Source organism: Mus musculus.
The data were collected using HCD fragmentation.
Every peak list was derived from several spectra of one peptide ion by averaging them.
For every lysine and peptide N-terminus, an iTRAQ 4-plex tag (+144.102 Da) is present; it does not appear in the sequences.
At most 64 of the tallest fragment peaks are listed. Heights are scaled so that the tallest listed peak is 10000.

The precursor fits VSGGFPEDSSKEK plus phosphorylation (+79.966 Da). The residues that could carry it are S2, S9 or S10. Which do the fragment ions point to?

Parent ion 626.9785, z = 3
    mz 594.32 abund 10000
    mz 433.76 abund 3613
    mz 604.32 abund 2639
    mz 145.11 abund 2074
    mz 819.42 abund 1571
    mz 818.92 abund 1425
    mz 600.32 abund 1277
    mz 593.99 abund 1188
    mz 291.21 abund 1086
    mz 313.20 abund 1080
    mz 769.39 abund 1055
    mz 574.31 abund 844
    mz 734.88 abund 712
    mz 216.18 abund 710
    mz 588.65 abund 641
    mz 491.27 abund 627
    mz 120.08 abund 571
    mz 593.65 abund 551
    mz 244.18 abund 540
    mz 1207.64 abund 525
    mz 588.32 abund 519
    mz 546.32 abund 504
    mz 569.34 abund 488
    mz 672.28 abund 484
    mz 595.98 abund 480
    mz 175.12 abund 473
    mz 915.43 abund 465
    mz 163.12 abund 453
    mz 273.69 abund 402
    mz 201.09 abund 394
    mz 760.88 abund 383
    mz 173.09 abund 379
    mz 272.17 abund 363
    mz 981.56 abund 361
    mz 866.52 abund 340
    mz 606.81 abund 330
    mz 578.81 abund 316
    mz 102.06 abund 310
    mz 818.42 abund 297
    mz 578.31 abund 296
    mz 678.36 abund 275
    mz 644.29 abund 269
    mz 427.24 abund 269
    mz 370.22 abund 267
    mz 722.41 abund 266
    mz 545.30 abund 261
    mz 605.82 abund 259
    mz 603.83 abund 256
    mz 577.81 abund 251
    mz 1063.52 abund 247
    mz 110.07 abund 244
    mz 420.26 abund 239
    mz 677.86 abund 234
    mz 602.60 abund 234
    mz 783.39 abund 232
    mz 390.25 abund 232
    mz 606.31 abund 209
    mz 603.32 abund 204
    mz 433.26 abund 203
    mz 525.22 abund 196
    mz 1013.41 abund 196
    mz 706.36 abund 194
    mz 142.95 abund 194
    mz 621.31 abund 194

The modification is placed on S2, which gives VS(+79.97)GGFPEDSSKEK. The ion evidence from y5²⁺ at 433.76, y8²⁺ at 604.32 and y11²⁺ at 734.88 matches a modified S2 and not a modification on S9. The assignment to S2 agrees with y5²⁺ at 433.76, y8²⁺ at 604.32 and y11²⁺ at 734.88, while the assignment to S10 does not.

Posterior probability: 99%
Ion assignments:
imm E 102.06
imm F 120.08
cleaved tag 145.11
a1 216.18
b1 244.18
y1 291.21
b2-H3PO4 313.20
b3-H3PO4 370.22
y4²⁺ 390.25
y2 420.26
b4-H3PO4 427.24
y5²⁺ 433.76
y6²⁺ 491.27
b4 525.22
b5-H3PO4 574.31
precursor-H3PO4³⁺ 594.32
y8²⁺ 604.32
precursor-NH3³⁺ 621.31
a5 644.29
b5 672.28
y9²⁺ 677.86
y9²⁺ 13C 678.36
y10²⁺ 706.36
y11²⁺ 734.88
y12-H3PO4²⁺ 769.39
y5 866.52
b8-H3PO4 915.43
b8 1013.41
y8 1207.64